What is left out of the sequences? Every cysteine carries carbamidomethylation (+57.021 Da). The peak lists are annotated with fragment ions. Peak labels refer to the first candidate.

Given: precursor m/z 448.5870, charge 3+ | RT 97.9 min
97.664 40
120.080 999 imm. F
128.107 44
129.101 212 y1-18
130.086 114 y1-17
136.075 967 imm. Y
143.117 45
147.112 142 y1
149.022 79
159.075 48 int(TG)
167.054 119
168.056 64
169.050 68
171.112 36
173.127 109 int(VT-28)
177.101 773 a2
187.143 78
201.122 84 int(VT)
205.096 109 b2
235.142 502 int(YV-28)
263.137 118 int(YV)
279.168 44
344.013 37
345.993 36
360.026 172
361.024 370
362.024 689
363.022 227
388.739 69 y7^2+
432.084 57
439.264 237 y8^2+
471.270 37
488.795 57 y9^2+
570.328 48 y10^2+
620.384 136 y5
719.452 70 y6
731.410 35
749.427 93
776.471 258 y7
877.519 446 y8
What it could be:
#1 GFYVTGVGRLFK (confident, 99%)
Modifications: none | Chemical formula: C65H98N16O15 | Matched intensity: 70% | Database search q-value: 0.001 | Neutral mass: 1342.739 Da

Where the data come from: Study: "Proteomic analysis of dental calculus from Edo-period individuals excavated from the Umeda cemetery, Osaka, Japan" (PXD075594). Recorded for this sample: organism: Homo sapiens; material: dental calculus (archaeological). The peptides come from proteins digested with trypsin. MS2 spectra: HCD, acquired on Q Exactive Plus.